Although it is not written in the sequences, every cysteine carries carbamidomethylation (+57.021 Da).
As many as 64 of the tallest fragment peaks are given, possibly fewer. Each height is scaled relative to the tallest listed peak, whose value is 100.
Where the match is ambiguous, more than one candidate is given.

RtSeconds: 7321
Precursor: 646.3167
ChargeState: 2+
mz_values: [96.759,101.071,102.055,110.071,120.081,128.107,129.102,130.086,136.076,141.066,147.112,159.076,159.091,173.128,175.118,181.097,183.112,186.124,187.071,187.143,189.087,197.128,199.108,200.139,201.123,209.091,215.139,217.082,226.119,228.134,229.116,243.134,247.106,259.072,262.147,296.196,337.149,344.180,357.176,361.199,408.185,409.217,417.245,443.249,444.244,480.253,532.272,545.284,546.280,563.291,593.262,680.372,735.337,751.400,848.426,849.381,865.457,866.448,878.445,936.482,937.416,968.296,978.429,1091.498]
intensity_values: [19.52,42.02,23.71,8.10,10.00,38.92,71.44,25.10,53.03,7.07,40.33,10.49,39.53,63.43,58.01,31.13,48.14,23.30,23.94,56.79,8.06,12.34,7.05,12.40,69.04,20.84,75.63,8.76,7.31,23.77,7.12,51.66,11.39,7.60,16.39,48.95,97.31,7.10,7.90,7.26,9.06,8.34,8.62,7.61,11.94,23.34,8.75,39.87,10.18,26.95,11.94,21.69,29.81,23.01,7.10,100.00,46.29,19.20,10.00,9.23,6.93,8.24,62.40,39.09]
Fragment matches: y1 +R 175.118 | y2 +W 361.199 | y4 +TT 563.291 | y6 +GD 735.337 | y7 +N 849.381 | y8 +E 978.429 | y9 +L 1091.498 | b2 +VT 201.123 | b4 +LE 443.249 | y4-18 545.284 | b2-18 183.112 | b3-18 296.196 | a2 173.128 | internal TLE 344.180 | internal LEN 357.176 | imm E 102.055 | imm W 159.091
Proposed peptides:
  VTLENGDTTWR - 99%
Monoisotopic mass: 1290.6204 Da; Mass error: -1.2 ppm; Share of listed intensity explained: 39%; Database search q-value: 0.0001; From protein: von Willebrand factor A domain-containing protein 8 (TRIADDRAFT_52086, B3RLQ7); Neutral mass: 1290.619 Da

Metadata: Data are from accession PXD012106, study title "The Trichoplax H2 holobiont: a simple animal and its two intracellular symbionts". The sample material stems from Trichoplax sp. H2. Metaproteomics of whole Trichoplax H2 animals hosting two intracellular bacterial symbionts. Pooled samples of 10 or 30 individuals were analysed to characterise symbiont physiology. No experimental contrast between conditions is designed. Sample details: material: whole animals. Digestion protease: trypsin. Instrument = Q Exactive; fragmentation = HCD.